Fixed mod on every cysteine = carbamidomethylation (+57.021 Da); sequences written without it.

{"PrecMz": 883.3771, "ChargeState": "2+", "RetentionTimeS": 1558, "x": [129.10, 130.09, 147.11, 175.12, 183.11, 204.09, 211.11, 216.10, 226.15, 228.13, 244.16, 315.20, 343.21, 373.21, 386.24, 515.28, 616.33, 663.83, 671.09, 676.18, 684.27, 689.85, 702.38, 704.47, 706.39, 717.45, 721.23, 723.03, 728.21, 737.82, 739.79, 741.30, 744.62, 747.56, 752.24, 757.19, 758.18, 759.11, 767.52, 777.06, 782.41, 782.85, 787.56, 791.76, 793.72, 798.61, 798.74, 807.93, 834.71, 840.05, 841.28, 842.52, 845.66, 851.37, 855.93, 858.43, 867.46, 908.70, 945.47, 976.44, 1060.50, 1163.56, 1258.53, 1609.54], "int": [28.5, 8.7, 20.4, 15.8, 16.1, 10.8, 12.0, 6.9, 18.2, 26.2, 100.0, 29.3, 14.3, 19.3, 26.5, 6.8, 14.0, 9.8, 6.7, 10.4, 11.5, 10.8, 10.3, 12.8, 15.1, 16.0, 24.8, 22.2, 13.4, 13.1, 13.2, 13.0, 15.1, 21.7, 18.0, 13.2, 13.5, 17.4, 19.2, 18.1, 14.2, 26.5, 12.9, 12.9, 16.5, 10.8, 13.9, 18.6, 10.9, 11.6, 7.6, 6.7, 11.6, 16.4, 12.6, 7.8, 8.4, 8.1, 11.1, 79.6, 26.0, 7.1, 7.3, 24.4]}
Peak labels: 129.10 = y1-H2O, 130.09 = y1-NH3, 147.11 = y1, 211.11 = b2-NH3, 226.15 = y2-H2O, 228.13 = b2, 244.16 = y2, 315.20 = y3, 386.24 = y4, 515.28 = y5, 616.33 = y6, 858.43 = y8, 945.47 = y9, 1060.50 = y10
Rank 1: LNTDDM[Oxidation]DSNQTEAAPK (confidence 99%)
Modified residues: oxidation on M6 | Elemental formula: C69H112N20O32S | Calculated mass: 1764.7472 Da | Precursor mass error: -4.3 ppm | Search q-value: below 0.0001 | Source protein: SUI1 domain-containing protein (A0A3Q0KI18)

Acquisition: The sample derives from Schistosoma mansoni. The sample: material: male posterior third (back end); time: adult, 45 days after mouse infection; sex: male. Peptides were produced with trypsin as the protease.